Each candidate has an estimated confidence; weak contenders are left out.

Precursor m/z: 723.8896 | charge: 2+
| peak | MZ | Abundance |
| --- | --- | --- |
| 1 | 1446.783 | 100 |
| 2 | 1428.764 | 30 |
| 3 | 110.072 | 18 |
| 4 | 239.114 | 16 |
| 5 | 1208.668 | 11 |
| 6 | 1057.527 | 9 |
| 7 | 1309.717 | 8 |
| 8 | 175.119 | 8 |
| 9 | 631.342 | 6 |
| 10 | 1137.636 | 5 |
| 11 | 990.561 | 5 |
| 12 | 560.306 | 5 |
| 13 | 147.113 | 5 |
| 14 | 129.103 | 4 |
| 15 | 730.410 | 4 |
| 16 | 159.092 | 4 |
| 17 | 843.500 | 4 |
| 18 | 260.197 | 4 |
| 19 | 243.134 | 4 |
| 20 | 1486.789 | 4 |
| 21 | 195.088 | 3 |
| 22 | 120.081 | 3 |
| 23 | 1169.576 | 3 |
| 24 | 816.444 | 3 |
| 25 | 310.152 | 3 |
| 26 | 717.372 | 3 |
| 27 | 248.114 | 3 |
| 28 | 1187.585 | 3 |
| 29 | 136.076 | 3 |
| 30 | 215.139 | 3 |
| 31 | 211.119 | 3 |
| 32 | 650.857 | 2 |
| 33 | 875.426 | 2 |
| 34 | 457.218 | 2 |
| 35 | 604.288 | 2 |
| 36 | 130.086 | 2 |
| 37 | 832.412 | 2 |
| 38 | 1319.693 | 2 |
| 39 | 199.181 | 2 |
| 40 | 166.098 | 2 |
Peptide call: HTAFFLVAGNELK, 99%
Peak assignments:
mz,ion
110.072,imm. H
120.081,imm. F
129.103,y1-H2O
130.086,y1-NH3
147.113,y1
211.119,a2
239.114,b2
260.197,y2
310.152,b3
457.218,b4
560.306,y5
604.288,b5
631.342,y6
717.372,b6
730.410,y7
816.444,b7
843.500,y8
990.561,y9
1137.636,y10
1169.576,b11-H2O
1187.585,b11
1208.668,y11
1309.717,y12
1446.783,precursor

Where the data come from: Sample origin: Arabidopsis thaliana. The sample: strain: Col-0; material: root; treatment: biotin 150 µM, 1 h; extract: streptavidin pull-down of biotinylated proteins. For digestion, trypsin was used. Recorded on Q Exactive HF. Fragment peaks have been charge-reduced to 1+ wherever their charge could be determined.